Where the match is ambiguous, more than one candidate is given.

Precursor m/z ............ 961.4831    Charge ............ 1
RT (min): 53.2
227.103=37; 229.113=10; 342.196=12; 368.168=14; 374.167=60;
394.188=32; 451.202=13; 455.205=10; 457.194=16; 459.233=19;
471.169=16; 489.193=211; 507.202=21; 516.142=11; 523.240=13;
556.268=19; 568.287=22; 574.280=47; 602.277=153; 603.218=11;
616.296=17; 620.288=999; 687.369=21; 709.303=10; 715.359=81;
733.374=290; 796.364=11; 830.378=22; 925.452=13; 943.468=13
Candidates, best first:
1. VEIPEFDL (confident, 99%)
Modifications: none; Formula: C45H68N8O15; Monoisotopic mass: 960.4804 Da; Intensity explained: 88%; Backbone bonds with an ion: 6 of 7; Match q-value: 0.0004; Protein's organism: Homo sapiens; Measured neutral mass: 960.476 Da
Peak annotations: internal PE at 227.103; b2+ at 229.113; b3+ at 342.196; internal PEF at 374.167; y3+ at 394.188; internal PEFD at 489.193; y4+ at 523.240; b5+ at 568.287; y5-H2O+ at 602.277; y5+ at 620.288; b6+ at 715.359; y6+ at 733.374; b7+ at 830.378; precursor-H2O+ at 943.468

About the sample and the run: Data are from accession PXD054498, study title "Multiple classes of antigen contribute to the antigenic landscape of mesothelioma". organism=Homo sapiens. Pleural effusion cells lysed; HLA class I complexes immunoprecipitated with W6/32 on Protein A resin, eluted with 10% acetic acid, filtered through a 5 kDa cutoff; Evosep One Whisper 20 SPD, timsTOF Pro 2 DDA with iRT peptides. Conditions of this sample: material: pleural effusion cells; clinical group: epithelioid malignant pleural mesothelioma; extract: HLA class I peptides (W6/32 immunoprecipitation). Note that the peptides were measured with no protease digestion. Data were collected on Bruker Daltonics timsTOF series.